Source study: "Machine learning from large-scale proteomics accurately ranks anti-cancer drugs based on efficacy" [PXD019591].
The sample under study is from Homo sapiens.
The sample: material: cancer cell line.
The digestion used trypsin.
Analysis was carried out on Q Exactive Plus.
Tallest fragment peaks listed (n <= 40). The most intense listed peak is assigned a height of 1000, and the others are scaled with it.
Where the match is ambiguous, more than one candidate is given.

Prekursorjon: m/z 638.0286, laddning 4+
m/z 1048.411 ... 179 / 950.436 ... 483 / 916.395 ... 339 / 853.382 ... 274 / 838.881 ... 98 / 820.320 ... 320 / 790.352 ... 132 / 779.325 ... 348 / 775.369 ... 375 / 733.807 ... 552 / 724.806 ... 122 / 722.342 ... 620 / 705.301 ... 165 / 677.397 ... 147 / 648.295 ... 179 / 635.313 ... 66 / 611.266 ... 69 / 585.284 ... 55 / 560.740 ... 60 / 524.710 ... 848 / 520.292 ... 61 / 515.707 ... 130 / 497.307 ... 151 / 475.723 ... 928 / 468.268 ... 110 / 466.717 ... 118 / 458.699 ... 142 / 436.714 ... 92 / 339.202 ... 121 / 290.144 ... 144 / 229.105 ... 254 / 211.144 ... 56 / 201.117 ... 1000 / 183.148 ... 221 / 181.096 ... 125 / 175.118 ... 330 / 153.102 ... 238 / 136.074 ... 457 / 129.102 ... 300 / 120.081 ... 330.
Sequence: KLTAT[Phospho]PT[Phospho]PLGGMTGFHMQTEDR - 80% or KLT[Phospho]ATPT[Phospho]PLGGMTGFHMQTEDR - 15%
The doubt is over which residue is modified.
Source protein: Splicing factor 3B subunit 1 (SF3B1, O75533)
Position in protein: 430-451
Taxon: Homo sapiens
Observed mass: 2548.085 Da
Explained peaks for the first candidate:
y13++	733.807
b7-H3PO4	775.369
y6	779.325
y7	916.395
F immonium	120.081
y1	175.118
y5	648.295
y12++	705.301
b5-H3PO4	497.307
y2	290.144
y7++	458.699
y14++	790.352
y13-H2O++	724.806
y15++	838.881
b8-H3PO4++	436.714
y10++	611.266
y9++	560.740